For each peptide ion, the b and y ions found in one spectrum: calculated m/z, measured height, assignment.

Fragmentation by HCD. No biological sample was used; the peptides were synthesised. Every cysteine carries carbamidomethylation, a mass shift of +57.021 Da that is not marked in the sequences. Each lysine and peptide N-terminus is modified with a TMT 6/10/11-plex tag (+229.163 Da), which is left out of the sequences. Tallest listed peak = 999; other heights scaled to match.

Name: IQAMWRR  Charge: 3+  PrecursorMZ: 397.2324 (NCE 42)
175.119	999	y1
259.153	30	y3^2+
324.674	30	y4^2+
331.220	20	y2
343.254	749	b1
424.221	100	y6^2+
471.313	659	b2
517.299	90	y3
542.350	200	b3
648.340	20	y4
673.390	20	b4
719.377	20	y5
847.436	20	y6

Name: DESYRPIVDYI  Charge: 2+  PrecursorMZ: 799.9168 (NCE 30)
295.165	30	y2
345.197	50	b1
440.722	30	b5^2+
474.240	40	b2
545.790	20	b7^2+
561.272	20	b3
595.324	40	b8^2+
652.838	999	b9^2+
719.397	20	y6
724.335	10	b4
734.370	90	b10^2+
880.436	20	b5
1125.594	30	y9
1254.636	30	y10

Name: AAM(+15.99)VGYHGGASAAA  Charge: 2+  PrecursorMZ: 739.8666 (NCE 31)
161.092	20	y2
232.129	20	y3
301.207	70	b1
372.244	50	b2
488.250	270	b7^2+
504.241	50	y7
516.760	250	b8^2+
519.280	60	b3
545.271	290	b9^2+
580.790	70	b10^2+
618.348	40	b4
624.306	639	b11^2+
641.300	130	y8
659.824	999	b12^2+
675.370	100	b5
695.343	460	b13^2+
838.433	230	b6
861.385	20	y10
960.453	10	y11
975.492	80	b7
1032.513	10	b8
1089.535	10	b9

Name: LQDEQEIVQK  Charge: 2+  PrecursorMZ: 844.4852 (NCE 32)
343.254	589	b1
376.276	629	y1
471.313	300	b2
504.334	699	y2
586.340	999	b3
603.403	549	y3
715.382	320	b4
716.487	280	y4
843.441	250	b5
972.484	589	b6
1085.568	559	b7
1102.631	519	y7
1184.636	450	b8
1217.657	240	y8
1312.695	210	b9
1345.716	250	y9

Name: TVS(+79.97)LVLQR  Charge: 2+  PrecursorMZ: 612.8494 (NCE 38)
175.119	999	y1
303.178	150	y2
331.218	480	b1
416.262	270	y3
430.286	180	b2
515.330	130	y4
628.414	160	y5
809.437	50	b5

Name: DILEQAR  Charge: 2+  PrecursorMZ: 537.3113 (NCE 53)
175.119	450	y1
246.156	80	y2
345.197	999	b1
374.215	120	y3
458.281	579	b2
503.257	30	y4
571.365	230	b3
616.341	30	y5
700.408	70	b4
729.425	70	y6

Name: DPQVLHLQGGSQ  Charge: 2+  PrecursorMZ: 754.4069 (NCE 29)
147.076	150	y1
234.108	70	y2
291.130	40	y3
345.197	779	b1
348.151	90	y4
442.250	20	b2
460.264	999	b6^2+
476.210	190	y5
516.806	360	b7^2+
570.308	220	b3
580.835	460	b8^2+
589.294	110	y6
609.346	170	b9^2+
637.856	180	b10^2+
669.377	460	b4
681.372	140	b11^2+
726.353	160	y7
782.461	669	b5
839.437	40	y8
919.520	200	b6
938.505	10	y9
1032.604	80	b7
1163.617	70	y11

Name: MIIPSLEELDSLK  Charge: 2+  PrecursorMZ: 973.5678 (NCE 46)
361.211	999	b1
376.276	160	y1
474.295	490	b2
489.360	40	y2
576.392	120	y3
587.379	130	b3
691.419	30	y4
771.464	20	b5
804.503	20	y5
933.545	10	y6

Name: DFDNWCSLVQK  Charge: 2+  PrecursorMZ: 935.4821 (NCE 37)
345.197	619	b1
376.276	759	y1
492.266	160	b2
504.334	779	y2
603.403	380	y3
607.292	999	b3
716.487	150	y4
721.335	460	b4
803.519	250	y5
907.415	200	b5
963.549	220	y6
1067.445	160	b6
1149.629	100	y7
1154.477	210	b7
1263.672	120	y8
1267.562	180	b8
1366.630	130	b9
1378.699	40	y9
1494.688	50	b10
1525.767	40	y10